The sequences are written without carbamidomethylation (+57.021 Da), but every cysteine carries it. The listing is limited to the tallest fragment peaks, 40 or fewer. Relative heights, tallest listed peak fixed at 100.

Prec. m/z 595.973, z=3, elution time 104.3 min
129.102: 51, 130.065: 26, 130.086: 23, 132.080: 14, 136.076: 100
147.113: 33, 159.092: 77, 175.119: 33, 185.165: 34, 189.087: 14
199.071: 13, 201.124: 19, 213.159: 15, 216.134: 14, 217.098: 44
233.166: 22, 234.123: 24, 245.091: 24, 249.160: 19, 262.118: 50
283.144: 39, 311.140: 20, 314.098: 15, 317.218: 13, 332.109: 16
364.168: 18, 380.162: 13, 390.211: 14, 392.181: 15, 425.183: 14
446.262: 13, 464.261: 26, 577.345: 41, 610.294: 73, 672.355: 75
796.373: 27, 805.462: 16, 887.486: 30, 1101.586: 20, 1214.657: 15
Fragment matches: 129.102 is y1-H2O, 130.086 is y1-NH3, 136.076 is immonium Y, 147.113 is y1, 234.123 is a2, 245.091 is b2-NH3, 262.118 is b2, 317.218 is y3, 392.181 is YLD internal, 425.183 is NFY internal, 446.262 is y4, 672.355 is y6, 887.486 is y8, 1101.586 is y10, 1214.657 is y11
Leading candidate: FNFYLDVSKPEEGLK [99%]
PTMs: none; Molecular formula: C84H124N18O25; Theoretical neutral mass: 1784.8985 Da; Share of listed intensity explained: 43%; Cleavages seen: 8 of 14; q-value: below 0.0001; Source protein: Prolyl endopeptidase (LOC100820540, I1NF29); Position in protein: 322-336; Stretches of unproven order: F1-N2, F3-Y4, D6-V7, S8-K9, P10-E11, G13-L14

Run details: Organism(s): Glycine max. Recorded for this sample: material: leaf; setting: growth chamber, vermiculite; time: 28 days after planting. Proteins were digested with trypsin. Instrument: Q Exactive HF.